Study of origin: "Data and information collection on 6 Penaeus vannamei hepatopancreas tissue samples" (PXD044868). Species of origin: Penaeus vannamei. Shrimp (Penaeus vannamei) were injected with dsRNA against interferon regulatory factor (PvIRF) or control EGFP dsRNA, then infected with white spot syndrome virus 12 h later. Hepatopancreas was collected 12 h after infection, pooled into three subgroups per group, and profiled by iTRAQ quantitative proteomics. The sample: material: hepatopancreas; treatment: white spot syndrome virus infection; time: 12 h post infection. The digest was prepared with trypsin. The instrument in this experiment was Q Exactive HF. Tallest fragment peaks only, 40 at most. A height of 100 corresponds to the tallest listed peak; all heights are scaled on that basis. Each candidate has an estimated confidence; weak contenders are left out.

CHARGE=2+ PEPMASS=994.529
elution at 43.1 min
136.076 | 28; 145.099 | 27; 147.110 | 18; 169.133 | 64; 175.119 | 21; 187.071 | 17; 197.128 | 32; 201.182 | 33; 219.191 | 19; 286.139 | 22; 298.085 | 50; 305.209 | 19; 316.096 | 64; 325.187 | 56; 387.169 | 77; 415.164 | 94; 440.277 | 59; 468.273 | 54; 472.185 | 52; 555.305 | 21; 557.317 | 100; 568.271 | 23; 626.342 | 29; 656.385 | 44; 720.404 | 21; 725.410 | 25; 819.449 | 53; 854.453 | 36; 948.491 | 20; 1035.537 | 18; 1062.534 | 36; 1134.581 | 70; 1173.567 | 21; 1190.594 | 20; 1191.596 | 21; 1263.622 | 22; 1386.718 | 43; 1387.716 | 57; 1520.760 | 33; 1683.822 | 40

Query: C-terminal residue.
Residue: arginine (R).

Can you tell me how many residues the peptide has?
Number of residues: 15.

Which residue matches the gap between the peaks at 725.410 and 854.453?
gap=129.043; residue=glutamate (E); residue mass=129.043

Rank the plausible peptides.
* (itraq8)-YSAVEPSTEGEVIFR, 90%

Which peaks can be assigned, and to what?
{"imm. Y": 136.08, "y(1)": 175.12, "int PST": 286.14, "a(1)": 440.28, "b(1)": 468.27, "b(2)": 555.31, "b(3)": 626.34, "y(6)": 720.40, "b(4)": 725.41, "b(5)": 854.45, "y(10)": 1134.58, "y(11)": 1263.62, "y(14)": 1520.76}

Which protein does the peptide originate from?
Laminin subunit beta-1 (C7M84_007646, A0A423TBN1), residues 125 to 139.